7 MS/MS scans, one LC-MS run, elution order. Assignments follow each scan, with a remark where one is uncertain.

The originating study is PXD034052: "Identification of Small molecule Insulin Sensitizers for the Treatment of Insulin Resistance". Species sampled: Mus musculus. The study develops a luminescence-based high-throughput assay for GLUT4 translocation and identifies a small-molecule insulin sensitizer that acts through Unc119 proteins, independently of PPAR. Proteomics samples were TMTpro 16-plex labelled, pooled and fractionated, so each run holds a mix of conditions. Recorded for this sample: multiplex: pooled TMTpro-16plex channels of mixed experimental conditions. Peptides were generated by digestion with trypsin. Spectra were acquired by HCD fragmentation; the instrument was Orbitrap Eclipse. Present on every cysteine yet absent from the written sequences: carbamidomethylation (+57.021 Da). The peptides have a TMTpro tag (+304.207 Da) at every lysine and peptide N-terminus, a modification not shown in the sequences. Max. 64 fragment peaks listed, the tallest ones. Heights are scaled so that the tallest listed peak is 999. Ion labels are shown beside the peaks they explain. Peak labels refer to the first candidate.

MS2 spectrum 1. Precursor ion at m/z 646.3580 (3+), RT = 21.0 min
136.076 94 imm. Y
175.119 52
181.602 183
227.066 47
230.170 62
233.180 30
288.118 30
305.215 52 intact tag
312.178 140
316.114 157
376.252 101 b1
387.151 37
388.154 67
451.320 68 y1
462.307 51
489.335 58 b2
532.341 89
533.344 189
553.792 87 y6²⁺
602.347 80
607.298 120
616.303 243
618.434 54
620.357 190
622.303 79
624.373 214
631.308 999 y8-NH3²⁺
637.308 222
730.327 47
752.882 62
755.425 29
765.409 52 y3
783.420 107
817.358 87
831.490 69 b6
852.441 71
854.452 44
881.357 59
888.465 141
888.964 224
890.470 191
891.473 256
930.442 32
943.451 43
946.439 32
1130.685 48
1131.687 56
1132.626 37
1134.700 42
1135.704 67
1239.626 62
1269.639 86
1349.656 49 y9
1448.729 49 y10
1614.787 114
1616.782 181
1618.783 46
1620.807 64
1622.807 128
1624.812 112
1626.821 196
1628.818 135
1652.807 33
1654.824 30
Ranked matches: {"AIVAGDQNVEYK and a sodium ion in place of a proton (+21.982 Da), position not fixed by the fragments": "fairly confident, 90%"}

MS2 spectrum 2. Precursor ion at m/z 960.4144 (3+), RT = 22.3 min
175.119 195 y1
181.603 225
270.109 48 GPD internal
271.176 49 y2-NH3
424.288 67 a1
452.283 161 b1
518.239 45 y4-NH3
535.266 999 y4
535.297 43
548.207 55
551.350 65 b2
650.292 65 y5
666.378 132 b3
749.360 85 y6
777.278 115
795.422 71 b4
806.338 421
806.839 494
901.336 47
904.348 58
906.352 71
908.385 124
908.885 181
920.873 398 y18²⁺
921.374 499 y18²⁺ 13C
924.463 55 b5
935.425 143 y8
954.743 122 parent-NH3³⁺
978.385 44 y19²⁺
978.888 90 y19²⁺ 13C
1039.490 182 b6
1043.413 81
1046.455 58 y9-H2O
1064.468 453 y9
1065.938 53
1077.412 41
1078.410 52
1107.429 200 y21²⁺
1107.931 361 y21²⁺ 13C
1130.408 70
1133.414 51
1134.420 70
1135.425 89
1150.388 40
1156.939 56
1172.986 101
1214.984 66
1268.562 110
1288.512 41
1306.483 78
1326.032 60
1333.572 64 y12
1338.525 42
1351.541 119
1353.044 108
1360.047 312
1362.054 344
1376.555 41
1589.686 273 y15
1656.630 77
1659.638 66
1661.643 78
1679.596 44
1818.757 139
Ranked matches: {"FVDEEDGGDGQAGPDEGEVDSCLR with a sodium ion in place of a proton (+21.982 Da) (unlocalised)": "fairly confident, 90%"}

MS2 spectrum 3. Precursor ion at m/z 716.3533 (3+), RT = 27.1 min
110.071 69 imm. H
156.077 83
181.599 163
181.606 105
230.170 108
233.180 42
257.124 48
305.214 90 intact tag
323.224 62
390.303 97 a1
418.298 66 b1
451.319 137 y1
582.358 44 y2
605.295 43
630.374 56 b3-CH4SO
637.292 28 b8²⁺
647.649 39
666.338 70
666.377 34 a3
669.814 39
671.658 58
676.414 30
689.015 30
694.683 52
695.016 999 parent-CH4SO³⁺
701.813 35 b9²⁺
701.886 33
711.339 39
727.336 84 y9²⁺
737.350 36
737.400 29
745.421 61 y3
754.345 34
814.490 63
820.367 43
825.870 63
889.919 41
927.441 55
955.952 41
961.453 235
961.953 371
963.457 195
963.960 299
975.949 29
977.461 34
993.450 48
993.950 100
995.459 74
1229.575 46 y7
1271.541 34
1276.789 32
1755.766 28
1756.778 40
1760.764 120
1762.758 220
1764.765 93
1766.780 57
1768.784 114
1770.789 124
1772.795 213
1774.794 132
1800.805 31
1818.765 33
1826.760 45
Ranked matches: {"LM[Oxidation]ESHGFEEYMK with a sodium ion in place of a proton (+21.982 Da) (unlocalised)": "tentative, 40%"}

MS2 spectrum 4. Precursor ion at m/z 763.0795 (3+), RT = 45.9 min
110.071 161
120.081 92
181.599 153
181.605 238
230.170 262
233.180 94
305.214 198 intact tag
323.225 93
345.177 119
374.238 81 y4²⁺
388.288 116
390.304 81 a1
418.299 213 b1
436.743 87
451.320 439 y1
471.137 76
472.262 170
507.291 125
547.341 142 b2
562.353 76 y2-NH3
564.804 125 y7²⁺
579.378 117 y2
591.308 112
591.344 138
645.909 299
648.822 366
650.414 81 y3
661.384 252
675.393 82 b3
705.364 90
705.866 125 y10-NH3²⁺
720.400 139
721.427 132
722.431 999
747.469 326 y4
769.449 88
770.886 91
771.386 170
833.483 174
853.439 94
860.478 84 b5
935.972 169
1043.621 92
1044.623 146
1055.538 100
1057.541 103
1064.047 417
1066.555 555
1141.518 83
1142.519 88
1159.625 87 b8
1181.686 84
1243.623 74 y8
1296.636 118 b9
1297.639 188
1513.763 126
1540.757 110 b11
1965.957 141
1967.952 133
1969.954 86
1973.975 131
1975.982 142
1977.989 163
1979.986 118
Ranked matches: {"LEQGQAIDDLMPAQK plus a sodium ion in place of a proton (+21.982 Da), site not determined": "fairly confident, 90%"}

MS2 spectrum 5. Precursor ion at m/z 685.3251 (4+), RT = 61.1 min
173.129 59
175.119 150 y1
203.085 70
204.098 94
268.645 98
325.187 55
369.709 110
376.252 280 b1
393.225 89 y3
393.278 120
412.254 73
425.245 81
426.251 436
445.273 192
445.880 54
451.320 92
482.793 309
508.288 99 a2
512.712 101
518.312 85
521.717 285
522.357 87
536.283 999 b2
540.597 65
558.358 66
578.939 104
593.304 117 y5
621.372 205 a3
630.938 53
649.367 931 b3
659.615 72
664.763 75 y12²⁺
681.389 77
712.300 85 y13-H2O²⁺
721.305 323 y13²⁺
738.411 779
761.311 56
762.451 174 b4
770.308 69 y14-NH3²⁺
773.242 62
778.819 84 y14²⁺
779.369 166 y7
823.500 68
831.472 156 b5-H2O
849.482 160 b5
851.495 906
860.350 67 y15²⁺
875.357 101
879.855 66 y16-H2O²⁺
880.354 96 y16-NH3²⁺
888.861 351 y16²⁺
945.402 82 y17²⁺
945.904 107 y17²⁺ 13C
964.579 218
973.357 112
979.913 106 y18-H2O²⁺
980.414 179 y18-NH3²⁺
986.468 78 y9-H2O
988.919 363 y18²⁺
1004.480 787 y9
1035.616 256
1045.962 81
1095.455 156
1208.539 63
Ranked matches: {"ACLISLGYDIGNDPQGEAEFAR with a calcium ion in place of two protons (+37.947 Da); the site is not settled": "fairly confident, 90%"}

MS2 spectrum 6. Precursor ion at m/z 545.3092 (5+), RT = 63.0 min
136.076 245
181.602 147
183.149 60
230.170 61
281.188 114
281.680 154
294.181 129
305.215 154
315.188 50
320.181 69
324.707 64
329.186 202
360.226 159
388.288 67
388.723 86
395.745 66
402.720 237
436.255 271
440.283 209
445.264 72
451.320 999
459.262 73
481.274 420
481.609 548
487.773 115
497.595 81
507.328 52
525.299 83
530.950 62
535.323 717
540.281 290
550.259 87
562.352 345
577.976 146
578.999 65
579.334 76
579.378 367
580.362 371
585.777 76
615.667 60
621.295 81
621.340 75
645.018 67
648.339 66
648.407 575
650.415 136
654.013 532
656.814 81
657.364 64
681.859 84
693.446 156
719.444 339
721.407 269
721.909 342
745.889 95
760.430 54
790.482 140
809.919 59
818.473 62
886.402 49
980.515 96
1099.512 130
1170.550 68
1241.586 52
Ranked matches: no reliable match

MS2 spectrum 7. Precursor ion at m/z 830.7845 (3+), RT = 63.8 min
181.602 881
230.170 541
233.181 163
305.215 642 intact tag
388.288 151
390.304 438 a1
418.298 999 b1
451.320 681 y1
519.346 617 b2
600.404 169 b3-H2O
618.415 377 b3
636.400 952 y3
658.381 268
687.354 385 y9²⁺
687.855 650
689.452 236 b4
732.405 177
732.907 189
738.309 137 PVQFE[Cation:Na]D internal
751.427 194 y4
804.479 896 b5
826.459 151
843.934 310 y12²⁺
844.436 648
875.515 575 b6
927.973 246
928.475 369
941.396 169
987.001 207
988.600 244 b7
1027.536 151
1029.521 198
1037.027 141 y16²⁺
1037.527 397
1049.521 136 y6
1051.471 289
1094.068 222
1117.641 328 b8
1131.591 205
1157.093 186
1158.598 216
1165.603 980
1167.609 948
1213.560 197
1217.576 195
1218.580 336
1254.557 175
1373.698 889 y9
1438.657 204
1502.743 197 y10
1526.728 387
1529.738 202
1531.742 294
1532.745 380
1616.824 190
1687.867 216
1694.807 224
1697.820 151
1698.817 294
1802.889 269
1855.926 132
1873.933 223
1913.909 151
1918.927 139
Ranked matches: {"LTVADALEPVQFEDGQK with a sodium ion in place of a proton (+21.982 Da); the site is not settled": "fairly confident, 90%"}